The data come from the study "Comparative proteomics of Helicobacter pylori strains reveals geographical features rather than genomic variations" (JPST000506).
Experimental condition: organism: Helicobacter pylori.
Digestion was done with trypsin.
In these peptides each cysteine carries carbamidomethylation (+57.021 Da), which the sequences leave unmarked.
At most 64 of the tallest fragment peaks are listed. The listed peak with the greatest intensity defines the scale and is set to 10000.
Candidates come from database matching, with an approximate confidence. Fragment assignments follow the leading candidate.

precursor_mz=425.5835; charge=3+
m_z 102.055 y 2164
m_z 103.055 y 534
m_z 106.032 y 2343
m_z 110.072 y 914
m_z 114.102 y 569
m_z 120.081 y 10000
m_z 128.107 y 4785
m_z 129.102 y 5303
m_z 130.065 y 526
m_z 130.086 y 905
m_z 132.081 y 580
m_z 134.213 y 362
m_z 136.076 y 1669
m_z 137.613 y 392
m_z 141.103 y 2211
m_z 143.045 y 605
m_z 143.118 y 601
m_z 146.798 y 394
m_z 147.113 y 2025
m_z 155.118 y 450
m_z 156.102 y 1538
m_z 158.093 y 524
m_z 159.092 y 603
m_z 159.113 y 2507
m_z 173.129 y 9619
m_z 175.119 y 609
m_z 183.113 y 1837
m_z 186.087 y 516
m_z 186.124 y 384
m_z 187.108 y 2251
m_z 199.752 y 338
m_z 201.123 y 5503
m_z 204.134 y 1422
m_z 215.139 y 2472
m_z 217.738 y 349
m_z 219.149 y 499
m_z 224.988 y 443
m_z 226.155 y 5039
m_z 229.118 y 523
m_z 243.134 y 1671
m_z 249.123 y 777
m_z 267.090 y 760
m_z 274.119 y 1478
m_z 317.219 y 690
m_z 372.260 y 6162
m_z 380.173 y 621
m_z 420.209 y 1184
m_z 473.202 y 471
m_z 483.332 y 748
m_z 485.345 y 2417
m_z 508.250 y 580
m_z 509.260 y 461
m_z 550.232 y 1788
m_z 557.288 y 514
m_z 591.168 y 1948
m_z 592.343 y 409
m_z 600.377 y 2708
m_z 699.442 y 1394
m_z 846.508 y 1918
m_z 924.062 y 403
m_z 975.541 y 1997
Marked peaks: y1 +K 147.113, y3 +PK 372.260, y4 +L 485.345, y5 +D 600.377, y6 +V 699.442, y7 +F 846.508, b2 +VS 187.108, y1-H2O 129.102, y1-NH3 130.086, a2 159.113, Imm-E 102.055, Imm-F 120.081
Possible identities:
#1 VSIEFVDLPKK	99%
Modified residues: none
Mass error: +0.4 ppm
Backbone bonds with an ion: 7 of 10
Protein: Plasminogen-binding protein PgbA (pgbA, O25249)
Location: 27-37
Species: Helicobacter pylori